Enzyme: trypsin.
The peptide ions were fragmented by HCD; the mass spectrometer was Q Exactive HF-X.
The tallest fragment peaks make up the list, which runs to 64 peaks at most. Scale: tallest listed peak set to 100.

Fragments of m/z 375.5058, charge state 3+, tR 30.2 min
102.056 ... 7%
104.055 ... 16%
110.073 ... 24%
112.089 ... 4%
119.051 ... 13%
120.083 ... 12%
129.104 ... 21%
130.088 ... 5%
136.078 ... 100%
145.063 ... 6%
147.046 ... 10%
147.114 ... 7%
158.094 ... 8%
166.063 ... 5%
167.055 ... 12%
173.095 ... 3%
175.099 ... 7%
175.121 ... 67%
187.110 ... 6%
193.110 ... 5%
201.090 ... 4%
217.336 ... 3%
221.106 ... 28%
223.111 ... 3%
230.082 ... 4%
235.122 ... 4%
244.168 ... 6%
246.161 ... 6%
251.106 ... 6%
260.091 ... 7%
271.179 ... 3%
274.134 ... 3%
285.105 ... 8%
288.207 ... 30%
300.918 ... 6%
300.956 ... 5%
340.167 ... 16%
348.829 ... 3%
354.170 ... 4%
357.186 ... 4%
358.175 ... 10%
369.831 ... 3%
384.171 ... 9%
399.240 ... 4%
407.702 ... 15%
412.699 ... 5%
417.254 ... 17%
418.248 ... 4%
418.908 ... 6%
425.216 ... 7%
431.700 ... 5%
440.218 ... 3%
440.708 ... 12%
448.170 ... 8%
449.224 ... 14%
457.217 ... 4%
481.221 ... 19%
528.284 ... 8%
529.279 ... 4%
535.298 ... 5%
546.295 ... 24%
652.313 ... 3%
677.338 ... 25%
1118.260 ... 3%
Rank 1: YM(ox)HMEELR (99%)
Modified residues: oxidation on M2; Monoisotopic mass: 1123.4791 Da; Mass error: +14.7 ppm; Cleavages seen: 7 of 7
Fragment ions:
102.056 ... 7% [imm E]
104.055 ... 16% [imm M]
110.073 ... 24% [imm H]
112.089 ... 4% [imm R-NH3]
119.051 ... 13% [none]
120.083 ... 12% [none]
129.104 ... 21% [none]
130.088 ... 5% [none]
136.078 ... 100% [imm Y]
145.063 ... 6% [none]
147.046 ... 10% [none]
147.114 ... 7% [none]
158.094 ... 8% [y1-NH3]
166.063 ... 5% [none]
167.055 ... 12% [none]
173.095 ... 3% [none]
175.099 ... 7% [none]
175.121 ... 67% [y1]
187.110 ... 6% [none]
193.110 ... 5% [none]
201.090 ... 4% [none]
217.336 ... 3% [none]
221.106 ... 28% [none]
223.111 ... 3% [none]
230.082 ... 4% [none]
235.122 ... 4% [none]
244.168 ... 6% [none]
246.161 ... 6% [none]
251.106 ... 6% [none]
260.091 ... 7% [none]
271.179 ... 3% [y2-NH3]
274.134 ... 3% [none]
285.105 ... 8% [internal M(ox)H]
288.207 ... 30% [y2]
300.918 ... 6% [none]
300.956 ... 5% [none]
340.167 ... 16% [none]
348.829 ... 3% [none]
354.170 ... 4% [p-CH4SO^3]
357.186 ... 4% [none]
358.175 ... 10% [none]
369.831 ... 3% [p-NH3^3]
384.171 ... 9% [b3-CH4SO]
399.240 ... 4% [y3-H2O]
407.702 ... 15% [y6^2]
412.699 ... 5% [none]
417.254 ... 17% [y3]
418.248 ... 4% [none]
418.908 ... 6% [none]
425.216 ... 7% [none]
431.700 ... 5% [none]
440.218 ... 3% [none]
440.708 ... 12% [none]
448.170 ... 8% [b3]
449.224 ... 14% [y7-CH4SO^2]
457.217 ... 4% [none]
481.221 ... 19% [y7^2]
528.284 ... 8% [y4-H2O]
529.279 ... 4% [none]
535.298 ... 5% [none]
546.295 ... 24% [y4]
652.313 ... 3% [none]
677.338 ... 25% [y5]
1118.260 ... 3% [none]